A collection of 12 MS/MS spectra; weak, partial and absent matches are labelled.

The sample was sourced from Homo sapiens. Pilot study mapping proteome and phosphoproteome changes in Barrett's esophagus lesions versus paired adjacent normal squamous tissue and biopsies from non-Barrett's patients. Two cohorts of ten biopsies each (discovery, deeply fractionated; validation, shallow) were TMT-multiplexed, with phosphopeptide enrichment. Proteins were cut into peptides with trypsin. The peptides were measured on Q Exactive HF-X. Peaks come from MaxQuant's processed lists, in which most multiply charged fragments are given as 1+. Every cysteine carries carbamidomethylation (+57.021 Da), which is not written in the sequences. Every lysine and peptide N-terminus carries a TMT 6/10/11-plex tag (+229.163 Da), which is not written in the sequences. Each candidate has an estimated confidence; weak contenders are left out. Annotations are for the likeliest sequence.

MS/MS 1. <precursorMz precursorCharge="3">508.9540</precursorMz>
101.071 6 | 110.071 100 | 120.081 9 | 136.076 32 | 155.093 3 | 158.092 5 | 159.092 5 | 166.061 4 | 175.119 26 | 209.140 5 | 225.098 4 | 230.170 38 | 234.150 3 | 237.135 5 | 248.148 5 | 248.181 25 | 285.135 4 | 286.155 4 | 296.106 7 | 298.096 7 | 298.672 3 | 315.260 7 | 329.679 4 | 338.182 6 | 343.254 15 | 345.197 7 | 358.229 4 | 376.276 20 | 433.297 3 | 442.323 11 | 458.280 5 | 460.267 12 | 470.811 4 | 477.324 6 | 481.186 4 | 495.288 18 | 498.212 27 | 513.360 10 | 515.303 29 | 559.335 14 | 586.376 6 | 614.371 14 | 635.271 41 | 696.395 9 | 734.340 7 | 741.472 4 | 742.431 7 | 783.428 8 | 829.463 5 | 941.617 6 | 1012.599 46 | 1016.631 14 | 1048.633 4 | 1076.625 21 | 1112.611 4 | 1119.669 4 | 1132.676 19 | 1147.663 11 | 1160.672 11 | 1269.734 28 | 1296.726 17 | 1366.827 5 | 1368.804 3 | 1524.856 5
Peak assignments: 110.071: immonium H; 230.170: whole tag; 515.303: b3; 175.119: y1; 559.335: y4; 614.371: b4; 460.267: y3; 696.395: y5; 783.428: y6; 742.431: b5; 345.197: b1; 586.376: a4; 101.071: immonium Q; 458.280: b2; 1524.856: precursor; 829.463: b6; 159.092: immonium W; 158.092: y1-NH3
Hits:
  DIGVQSHVWVR [0.99]
Precursor error: -0.6 ppm | Species: Homo sapiens

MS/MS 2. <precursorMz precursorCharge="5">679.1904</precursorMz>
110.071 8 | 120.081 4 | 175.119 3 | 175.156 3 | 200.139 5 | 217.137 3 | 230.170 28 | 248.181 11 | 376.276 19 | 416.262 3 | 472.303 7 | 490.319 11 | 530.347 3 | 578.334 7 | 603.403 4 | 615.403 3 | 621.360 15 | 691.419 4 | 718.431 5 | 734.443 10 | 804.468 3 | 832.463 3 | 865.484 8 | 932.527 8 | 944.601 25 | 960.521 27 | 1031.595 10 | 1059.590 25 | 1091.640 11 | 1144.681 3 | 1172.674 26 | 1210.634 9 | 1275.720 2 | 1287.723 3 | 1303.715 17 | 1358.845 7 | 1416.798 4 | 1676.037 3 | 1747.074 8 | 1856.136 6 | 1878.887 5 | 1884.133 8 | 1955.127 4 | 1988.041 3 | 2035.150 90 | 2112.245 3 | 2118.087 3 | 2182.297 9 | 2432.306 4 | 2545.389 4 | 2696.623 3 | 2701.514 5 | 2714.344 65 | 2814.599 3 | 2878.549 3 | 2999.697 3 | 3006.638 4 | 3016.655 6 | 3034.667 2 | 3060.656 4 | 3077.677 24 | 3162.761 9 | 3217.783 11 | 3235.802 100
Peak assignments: 230.170: whole tag; 376.276: y1; 1210.634: b6; 2182.297: y12; 578.334: y3; 3016.655: b17; 2701.514: b14; 691.419: y4; 2814.599: b15; 2118.087: b11; 2999.697: y17
Hits:
  YSEKEDKYEEEIKLLSDK [0.90]
Precursor error: +0.2 ppm | Species: Homo sapiens

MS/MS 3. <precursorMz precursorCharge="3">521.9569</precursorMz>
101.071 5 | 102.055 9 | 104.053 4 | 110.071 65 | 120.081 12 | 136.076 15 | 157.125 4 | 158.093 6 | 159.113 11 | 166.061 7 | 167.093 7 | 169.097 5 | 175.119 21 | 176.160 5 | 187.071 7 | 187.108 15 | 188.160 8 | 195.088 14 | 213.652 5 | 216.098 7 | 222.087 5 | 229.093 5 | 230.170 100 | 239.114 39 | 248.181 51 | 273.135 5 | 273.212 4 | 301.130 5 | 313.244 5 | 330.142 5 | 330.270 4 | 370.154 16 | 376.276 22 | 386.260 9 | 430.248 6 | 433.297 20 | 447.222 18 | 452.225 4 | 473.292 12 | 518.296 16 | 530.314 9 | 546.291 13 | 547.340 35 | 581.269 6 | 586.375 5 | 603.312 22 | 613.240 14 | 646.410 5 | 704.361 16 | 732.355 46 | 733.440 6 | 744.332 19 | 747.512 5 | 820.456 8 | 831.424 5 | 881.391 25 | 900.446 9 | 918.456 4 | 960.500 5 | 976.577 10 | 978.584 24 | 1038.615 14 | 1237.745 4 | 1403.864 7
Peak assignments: 230.170: whole tag; 732.355: b5; 547.340: y3; 603.312: b4; 376.276: y1; 433.297: y2; 447.222: b2; 518.296: a3; 704.361: a5; 546.291: b3; 102.055: immonium E; 900.446: b7-H2O; 530.314: y3-NH3; 733.440: y5; 831.424: b6; 646.410: y4; 918.456: b7
Hits:
  GCVGEVSVNGK [0.99]
Precursor error: -0.2 ppm | Species: Homo sapiens

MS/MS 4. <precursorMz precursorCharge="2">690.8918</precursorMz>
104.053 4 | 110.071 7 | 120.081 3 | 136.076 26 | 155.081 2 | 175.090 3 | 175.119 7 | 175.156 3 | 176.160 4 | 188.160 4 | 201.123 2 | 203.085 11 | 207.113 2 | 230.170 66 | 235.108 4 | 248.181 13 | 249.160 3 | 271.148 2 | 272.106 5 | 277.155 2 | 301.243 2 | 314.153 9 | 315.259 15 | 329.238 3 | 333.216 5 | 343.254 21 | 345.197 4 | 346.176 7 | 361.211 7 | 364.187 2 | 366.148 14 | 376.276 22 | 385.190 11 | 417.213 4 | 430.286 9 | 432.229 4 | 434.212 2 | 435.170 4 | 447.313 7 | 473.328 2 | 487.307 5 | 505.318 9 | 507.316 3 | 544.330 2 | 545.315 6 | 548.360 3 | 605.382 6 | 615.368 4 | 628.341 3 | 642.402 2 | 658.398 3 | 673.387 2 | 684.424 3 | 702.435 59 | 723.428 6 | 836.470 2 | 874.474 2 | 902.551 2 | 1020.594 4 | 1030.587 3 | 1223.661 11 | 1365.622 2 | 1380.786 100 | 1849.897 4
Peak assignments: 1380.786: precursor; 230.170: whole tag; 376.276: y1; 545.315: b3; 432.229: b2; 345.197: b1; 104.053: immonium M; 658.398: b4; 507.316: y2; 836.470: y5; 874.474: b6
Hits:
  DSILSEMK [0.90]
Precursor error: -3.3 ppm | Species: Homo sapiens

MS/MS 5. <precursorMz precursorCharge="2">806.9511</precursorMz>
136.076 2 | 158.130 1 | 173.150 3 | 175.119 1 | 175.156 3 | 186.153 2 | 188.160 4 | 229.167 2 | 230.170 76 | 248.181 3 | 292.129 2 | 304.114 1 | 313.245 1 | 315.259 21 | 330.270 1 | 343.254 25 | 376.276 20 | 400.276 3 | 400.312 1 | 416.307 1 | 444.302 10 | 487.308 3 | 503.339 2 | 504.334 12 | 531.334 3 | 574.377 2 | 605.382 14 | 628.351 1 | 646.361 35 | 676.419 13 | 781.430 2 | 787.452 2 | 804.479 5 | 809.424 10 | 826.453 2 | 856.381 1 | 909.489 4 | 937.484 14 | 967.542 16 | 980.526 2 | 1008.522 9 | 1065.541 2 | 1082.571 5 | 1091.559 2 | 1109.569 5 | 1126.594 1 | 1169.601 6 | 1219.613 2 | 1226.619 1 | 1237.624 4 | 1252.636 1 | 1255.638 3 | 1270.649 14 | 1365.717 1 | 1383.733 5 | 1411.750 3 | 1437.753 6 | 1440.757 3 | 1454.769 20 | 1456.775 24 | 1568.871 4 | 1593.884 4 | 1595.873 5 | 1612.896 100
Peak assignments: 1612.896: precursor; 230.170: whole tag; 646.361: b4; 343.254: b1; 315.259: a1; 376.276: y1; 967.542: y6; 605.382: y3; 937.484: b6; 1270.649: y9; 676.419: y4; 504.334: y2; 809.424: b5; 444.302: b2; 1008.522: b7; 1169.601: y8; 804.479: y5; 1082.571: y7; 1109.569: b8; 1237.624: b9; 909.489: a6; 531.334: b3; 487.308: y2-NH3; 1091.559: b8-H2O; 1065.541: y7-NH3; 781.430: a5; 787.452: y5-NH3; 136.076: immonium Y; 1219.613: b9-H2O; 980.526: a7; 292.129: internal-YQ; 503.339: a3; 304.114: internal-TSD; 416.307: a2; 628.351: b4-H2O; 1252.636: y9-H2O
Hits:
  ITSDYQATQK [0.99]
Precursor error: +0.2 ppm | Species: Homo sapiens

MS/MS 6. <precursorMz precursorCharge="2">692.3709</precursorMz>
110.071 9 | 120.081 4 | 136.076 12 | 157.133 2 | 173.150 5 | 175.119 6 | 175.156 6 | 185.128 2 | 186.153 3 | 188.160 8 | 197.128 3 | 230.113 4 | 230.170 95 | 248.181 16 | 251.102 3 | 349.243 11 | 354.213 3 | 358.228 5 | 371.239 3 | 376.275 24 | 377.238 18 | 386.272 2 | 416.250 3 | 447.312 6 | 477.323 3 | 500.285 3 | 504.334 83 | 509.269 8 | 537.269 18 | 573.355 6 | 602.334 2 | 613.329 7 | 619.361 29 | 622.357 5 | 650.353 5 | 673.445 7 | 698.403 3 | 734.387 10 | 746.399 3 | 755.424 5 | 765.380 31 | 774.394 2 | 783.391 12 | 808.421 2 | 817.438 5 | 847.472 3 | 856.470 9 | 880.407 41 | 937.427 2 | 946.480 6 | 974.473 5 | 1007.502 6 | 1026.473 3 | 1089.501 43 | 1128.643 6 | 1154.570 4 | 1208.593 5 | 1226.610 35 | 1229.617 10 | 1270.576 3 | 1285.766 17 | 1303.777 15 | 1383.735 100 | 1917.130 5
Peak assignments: 1383.735: precursor; 230.170: whole tag; 765.380: b5; 619.361: y3; 376.275: y1; 377.238: b1; 349.243: a1; 1007.502: y7; 120.081: immonium F; 602.334: y3-NH3
Hits:
  FDAAMNEK [0.70]
  another sequence or form [0.30]

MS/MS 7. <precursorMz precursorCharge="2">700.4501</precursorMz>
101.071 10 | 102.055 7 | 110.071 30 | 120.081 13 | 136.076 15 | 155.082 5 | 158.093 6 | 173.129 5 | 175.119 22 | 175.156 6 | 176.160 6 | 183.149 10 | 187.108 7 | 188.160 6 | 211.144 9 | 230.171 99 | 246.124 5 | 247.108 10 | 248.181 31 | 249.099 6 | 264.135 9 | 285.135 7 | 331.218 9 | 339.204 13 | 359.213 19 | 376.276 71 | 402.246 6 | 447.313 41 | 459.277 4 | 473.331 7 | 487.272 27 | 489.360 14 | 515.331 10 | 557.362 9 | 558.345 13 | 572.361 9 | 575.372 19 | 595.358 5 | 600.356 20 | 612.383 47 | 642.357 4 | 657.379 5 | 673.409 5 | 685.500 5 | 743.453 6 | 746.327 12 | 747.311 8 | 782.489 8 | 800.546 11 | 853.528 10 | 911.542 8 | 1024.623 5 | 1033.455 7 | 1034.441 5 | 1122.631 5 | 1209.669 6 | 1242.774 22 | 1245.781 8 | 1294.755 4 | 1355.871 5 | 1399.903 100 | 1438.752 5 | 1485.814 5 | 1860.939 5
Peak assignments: 1399.903: precursor; 230.171: whole tag; 376.276: y1; 487.272: b2; 600.356: b3; 359.213: b1; 489.360: y2; 800.546: y5; 101.071: immonium Q; 331.218: a1; 572.361: a3; 911.542: b6; 102.055: immonium E; 1024.623: b7; 459.277: a2
Hits:
  EQLTPLIK [0.98]
Precursor error: +0.3 ppm | Species: Homo sapiens

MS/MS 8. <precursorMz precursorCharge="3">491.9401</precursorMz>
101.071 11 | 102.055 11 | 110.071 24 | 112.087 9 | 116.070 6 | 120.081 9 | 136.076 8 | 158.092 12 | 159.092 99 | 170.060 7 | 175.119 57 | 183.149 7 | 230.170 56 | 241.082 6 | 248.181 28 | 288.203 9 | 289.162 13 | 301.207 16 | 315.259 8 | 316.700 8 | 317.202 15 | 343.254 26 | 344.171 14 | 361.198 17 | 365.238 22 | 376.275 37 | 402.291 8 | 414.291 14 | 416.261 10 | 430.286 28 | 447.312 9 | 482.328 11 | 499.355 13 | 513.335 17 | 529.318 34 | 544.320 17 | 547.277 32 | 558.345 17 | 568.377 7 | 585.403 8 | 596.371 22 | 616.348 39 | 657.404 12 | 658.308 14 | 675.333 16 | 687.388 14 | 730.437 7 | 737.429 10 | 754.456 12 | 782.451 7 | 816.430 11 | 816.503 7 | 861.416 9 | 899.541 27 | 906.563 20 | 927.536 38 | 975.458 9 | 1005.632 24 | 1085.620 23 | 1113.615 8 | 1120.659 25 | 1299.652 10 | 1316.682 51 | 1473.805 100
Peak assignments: 1473.805: precursor; 159.092: immonium W; 175.119: y1; 230.170: whole tag; 927.536: b5; 547.277: y3; 899.541: a5; 343.254: b1; 1085.620: a6; 596.371: b3-NH3; 361.198: y2; 675.333: y4; 344.171: y2-NH3; 658.308: y4-NH3; 499.355: b2; 158.092: y1-NH3; 482.328: b2-NH3; 101.071: immonium Q; 861.416: y5; 975.458: y6; 112.087: immonium R-NH3; 585.403: a3; 1113.615: b6; 315.259: a1; 782.451: b4-NH3
Hits:
  LRNWQWWR [0.99]
Precursor error: -0.5 ppm

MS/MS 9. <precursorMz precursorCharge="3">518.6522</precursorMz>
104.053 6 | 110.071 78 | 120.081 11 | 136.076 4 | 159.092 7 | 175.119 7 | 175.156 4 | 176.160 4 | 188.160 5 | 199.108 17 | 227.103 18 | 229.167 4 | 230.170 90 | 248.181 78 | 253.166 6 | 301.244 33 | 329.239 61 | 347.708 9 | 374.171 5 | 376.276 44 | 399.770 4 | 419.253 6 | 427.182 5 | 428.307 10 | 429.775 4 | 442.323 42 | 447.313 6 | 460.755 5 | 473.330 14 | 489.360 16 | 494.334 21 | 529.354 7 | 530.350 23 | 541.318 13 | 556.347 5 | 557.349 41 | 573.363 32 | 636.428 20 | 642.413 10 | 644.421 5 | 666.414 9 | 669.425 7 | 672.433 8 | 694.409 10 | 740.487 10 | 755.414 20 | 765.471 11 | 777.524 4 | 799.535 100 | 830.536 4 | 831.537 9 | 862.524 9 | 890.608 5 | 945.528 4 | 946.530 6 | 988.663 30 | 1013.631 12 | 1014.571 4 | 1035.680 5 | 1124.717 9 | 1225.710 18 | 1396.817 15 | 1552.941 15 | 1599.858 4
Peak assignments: 799.535: y5; 230.170: whole tag; 329.239: b1; 376.276: y1; 301.244: a1; 530.350: y3; 755.414: b5; 1225.710: y9; 473.330: y2; 541.318: b3; 1013.631: y7; 669.425: y4-NH3; 427.182: internal-PDVD
Hits:
  VPDVDIRGPK [0.99]
Precursor error: +0.3 ppm | Species: Homo sapiens

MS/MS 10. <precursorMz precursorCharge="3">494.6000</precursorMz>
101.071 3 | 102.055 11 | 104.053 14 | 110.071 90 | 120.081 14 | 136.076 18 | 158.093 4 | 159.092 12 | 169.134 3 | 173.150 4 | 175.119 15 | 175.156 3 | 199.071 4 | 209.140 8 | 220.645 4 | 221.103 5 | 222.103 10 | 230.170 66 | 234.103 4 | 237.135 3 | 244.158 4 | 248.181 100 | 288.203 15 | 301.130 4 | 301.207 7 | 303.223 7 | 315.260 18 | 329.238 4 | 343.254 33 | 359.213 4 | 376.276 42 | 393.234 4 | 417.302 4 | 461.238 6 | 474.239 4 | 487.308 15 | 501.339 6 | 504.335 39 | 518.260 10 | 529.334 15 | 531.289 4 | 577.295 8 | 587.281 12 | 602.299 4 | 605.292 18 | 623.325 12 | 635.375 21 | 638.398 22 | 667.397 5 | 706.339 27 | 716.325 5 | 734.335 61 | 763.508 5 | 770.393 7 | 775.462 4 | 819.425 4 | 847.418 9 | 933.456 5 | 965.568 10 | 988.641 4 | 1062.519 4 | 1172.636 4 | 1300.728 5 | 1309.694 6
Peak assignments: 230.170: whole tag; 734.335: b5; 376.276: y1; 504.335: y2; 706.339: a5; 635.375: y3; 605.292: b4; 487.308: y2-NH3; 104.053: immonium M; 587.281: b4-H2O; 102.055: immonium E; 518.260: b3; 847.418: b6; 577.295: a4; 301.207: b1; 461.238: b2; 716.325: b5-H2O; 819.425: a6; 244.158: y2-NH3(2+); 101.071: immonium Q
Hits:
  ACGSEIMQK [0.99]
Precursor error: -0.1 ppm | Species: Homo sapiens

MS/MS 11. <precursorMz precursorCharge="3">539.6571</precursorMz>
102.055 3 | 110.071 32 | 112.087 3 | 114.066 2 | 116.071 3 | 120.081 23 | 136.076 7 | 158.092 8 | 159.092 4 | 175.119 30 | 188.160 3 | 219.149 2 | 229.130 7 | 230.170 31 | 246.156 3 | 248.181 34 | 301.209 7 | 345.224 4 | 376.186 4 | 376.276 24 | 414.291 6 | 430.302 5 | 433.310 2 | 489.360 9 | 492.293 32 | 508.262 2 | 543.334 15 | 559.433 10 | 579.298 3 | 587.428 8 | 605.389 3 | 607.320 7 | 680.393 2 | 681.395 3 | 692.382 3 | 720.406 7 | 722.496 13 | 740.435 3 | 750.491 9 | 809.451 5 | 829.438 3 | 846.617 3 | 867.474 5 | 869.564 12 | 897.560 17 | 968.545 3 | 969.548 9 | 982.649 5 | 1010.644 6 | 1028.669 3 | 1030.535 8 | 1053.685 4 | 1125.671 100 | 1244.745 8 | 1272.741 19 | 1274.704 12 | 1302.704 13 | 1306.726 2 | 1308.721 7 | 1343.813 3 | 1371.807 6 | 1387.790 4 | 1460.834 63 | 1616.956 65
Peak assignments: 1125.671: b5; 1616.956: precursor; 492.293: y4; 230.170: whole tag; 175.119: y1; 120.081: immonium F; 1272.741: b6; 897.560: b3; 722.496: a2; 869.564: a3; 559.433: a1; 750.491: b2; 1244.745: a6; 1030.535: y8; 158.092: y1-NH3; 587.428: b1; 136.076: immonium Y; 607.320: y5; 720.406: y6; 229.130: y2-NH3; 1371.807: b7; 1010.644: b4; 982.649: a4; 867.474: y7; 376.186: internal-FID; 345.224: y3; 246.156: y2; 1343.813: a7; 112.087: immonium R-NH3
Hits:
  KYFIDFVAR [0.99]
Precursor error: +0.2 ppm | Species: Homo sapiens

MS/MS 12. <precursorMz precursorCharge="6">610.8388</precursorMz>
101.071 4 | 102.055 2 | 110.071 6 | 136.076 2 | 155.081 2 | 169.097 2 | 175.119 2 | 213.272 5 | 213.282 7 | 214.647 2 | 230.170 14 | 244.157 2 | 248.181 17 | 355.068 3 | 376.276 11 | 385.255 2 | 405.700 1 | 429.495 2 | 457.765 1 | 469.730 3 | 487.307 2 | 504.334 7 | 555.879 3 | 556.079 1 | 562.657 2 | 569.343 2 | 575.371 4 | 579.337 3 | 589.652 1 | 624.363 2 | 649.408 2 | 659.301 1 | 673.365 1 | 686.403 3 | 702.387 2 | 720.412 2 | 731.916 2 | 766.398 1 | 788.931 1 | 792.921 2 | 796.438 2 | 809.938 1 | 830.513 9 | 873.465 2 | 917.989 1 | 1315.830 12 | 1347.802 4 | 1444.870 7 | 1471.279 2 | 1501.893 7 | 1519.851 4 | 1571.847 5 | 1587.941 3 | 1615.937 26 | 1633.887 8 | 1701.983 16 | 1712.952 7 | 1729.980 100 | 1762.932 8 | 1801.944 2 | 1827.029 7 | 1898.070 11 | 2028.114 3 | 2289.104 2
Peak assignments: 1729.980: b11; 1615.937: b10; 1701.983: a11; 230.170: whole tag; 1315.830: b7; 376.276: y1; 1898.070: b13; 830.513: b4; 1762.932: y12; 1633.887: y11; 1827.029: b12; 504.334: y2; 1444.870: b8; 1501.893: b9; 1712.952: b11-NH3; 1519.851: y10; 101.071: immonium Q; 1347.802: y8; 575.371: y3; 686.403: y4-NH3; 1587.941: a10; 102.055: immonium E; 873.465: y12-NH3(2+); 731.916: y9(2+); 649.408: b7-H2O(2+); 244.157: y2-NH3(2+); 169.097: internal-PA; 487.307: y2-NH3
Hits:
  GKADAGKEGNNPAENGDAKTDQAQK [0.99]
Precursor error: +0.1 ppm | Species: Homo sapiens